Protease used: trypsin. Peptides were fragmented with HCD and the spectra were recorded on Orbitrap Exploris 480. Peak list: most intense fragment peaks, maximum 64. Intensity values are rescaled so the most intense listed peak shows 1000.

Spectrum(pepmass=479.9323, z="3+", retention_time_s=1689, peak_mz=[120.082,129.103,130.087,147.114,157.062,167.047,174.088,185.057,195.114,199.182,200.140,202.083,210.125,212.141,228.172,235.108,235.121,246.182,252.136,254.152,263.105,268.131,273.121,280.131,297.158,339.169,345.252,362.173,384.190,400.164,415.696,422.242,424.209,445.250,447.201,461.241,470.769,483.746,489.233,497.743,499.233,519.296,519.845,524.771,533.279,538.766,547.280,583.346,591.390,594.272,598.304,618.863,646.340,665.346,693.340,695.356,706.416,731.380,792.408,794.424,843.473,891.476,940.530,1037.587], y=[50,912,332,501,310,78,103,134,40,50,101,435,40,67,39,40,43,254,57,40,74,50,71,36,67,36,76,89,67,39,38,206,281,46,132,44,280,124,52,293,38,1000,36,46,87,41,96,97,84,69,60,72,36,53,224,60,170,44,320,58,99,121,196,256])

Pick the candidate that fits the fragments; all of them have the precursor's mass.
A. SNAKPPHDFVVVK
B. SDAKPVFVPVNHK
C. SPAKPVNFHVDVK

A; SNAKPPHDFVVVK. Matched b and y ions by option: 18 for A, 2 for B and 3 for C.

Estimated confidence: confident, 99%
Peak annotations:
120.082	imm F
129.103	y1-H2O
130.087	y1-NH3
147.114	y1
174.088	a2
185.057	b2-NH3
195.114	PP internal
200.140	AK internal
202.083	b2
228.172	y2-H2O
235.108	DF-CO internal
235.121	PH internal
246.182	y2
263.105	DF internal
273.121	b3
345.252	y3
362.173	DFV internal
384.190	b4-NH3
400.164	HDF internal
415.696	b8-NH3 2+
422.242	y7 2+
424.209	b8 2+
447.201	PPHD internal
461.241	DFVV internal
470.769	y8 2+
489.233	b9-NH3 2+
497.743	b9 2+
499.233	HDFV internal
519.296	y9 2+
538.766	b10-NH3 2+
547.280	b10 2+
583.346	y10 2+
591.390	y5
594.272	PPHDF internal
618.863	y11 2+
693.340	PPHDFV internal
695.356	PHDFVV internal
706.416	y6
843.473	y7
940.530	y8
1037.587	y9